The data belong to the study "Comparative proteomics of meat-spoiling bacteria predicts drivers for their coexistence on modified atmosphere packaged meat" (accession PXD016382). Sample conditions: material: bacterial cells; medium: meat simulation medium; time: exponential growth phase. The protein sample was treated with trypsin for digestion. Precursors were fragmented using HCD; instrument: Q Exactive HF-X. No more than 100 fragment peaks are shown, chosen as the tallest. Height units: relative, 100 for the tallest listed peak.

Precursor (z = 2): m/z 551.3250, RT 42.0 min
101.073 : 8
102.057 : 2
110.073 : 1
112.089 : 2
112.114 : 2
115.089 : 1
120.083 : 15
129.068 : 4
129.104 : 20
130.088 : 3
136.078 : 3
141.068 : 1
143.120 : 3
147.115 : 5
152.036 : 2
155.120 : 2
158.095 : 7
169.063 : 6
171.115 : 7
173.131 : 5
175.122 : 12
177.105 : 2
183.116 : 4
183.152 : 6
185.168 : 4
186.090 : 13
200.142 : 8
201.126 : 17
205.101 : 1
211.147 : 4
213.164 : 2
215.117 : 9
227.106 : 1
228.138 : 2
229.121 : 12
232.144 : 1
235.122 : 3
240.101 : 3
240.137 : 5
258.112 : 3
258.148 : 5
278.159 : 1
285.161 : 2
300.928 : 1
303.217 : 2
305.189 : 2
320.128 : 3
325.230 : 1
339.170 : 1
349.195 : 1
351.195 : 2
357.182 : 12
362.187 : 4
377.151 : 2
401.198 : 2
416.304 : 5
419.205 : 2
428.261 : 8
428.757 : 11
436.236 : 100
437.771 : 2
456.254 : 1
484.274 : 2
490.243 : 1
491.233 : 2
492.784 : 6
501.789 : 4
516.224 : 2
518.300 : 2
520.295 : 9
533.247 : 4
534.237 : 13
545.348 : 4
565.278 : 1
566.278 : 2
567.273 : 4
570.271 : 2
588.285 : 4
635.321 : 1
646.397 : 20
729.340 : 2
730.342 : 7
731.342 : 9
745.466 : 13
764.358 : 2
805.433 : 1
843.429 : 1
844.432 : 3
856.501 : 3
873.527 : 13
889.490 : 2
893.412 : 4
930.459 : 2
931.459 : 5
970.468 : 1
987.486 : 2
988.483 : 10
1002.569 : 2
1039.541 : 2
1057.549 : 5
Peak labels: 147.115 (y1+); 303.217 (y2+); 416.304 (y3+); 545.348 (y4+); 646.397 (y5+); 745.466 (y6+); 873.527 (y7+); 1002.569 (y8+); 501.789 (y8++); 229.121 (b2+); 357.182 (b3+); 456.254 (b4+); 129.104 (y1-H2O+); 130.088 (y1-NH3+); 856.501 (y7-NH3+); 428.261 (y7-H2O++); 428.757 (y7-NH3++); 492.784 (y8-H2O++); 339.170 (b3-H2O+); 201.126 (a2+); 101.073 (imm(Q)); 102.057 (imm(E)); 112.089 (imm(R-NH3))
Match: VEQVTELRK
Posterior probability: 99%
Also possible: nothing close
Modifications: none
Elemental formula: C47H84N14O16
Precursor error: +14.9 ppm
Explained intensity: 31%
Bond coverage: 8 of 8
Neutral mass: 1100.635 Da
Peptide ends: one end was not made by the enzyme
Order not shown by the fragments: none